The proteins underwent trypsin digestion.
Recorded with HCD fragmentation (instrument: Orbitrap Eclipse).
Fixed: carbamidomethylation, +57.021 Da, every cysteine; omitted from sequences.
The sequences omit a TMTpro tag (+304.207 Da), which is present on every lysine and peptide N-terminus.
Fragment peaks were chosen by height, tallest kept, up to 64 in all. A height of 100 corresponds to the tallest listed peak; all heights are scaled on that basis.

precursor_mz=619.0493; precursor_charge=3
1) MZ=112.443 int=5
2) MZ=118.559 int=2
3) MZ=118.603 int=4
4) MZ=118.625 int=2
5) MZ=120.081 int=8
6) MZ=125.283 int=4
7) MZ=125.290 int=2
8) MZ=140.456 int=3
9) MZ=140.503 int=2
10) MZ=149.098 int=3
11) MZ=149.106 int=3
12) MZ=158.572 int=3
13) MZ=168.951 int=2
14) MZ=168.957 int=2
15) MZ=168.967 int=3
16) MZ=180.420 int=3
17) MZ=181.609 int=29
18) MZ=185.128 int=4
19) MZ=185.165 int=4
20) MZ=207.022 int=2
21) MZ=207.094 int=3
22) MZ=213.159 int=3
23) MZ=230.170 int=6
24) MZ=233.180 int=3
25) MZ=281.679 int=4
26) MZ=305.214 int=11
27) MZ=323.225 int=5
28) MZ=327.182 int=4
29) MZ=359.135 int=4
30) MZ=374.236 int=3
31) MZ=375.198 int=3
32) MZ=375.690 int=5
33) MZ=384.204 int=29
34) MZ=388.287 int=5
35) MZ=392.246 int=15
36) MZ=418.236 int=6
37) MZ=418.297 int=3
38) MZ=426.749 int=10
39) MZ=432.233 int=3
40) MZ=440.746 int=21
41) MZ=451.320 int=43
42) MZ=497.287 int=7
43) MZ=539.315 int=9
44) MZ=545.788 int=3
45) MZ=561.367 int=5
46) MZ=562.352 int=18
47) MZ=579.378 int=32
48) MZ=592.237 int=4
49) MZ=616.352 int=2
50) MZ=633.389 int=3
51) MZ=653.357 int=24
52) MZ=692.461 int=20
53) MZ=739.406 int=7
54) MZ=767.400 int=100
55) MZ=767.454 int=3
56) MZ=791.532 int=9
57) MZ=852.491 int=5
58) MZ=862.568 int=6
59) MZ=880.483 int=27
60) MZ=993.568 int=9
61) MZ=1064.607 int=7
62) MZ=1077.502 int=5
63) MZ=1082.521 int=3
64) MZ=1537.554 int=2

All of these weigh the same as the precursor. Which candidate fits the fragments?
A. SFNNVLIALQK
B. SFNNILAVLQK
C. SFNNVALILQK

B
The b and y ions that match come to 7 for A, 12 for B and 7 for C.

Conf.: almost certain
Annotated peaks:
120.081: F immonium
185.128: int. LA
185.165: int. VL-CO
213.159: int. VL
281.679: y(2)-NH3 2+
305.214: tag ion
392.246: b(1)
451.320: y(1)
539.315: b(2)
561.367: y(2)-H2O
562.352: y(2)-NH3
579.378: y(2)
653.357: b(3)
692.461: y(3)
739.406: a(4)
767.400: b(4)
791.532: y(4)
852.491: a(5)
862.568: y(5)
880.483: b(5)
993.568: b(6)
1064.607: b(7)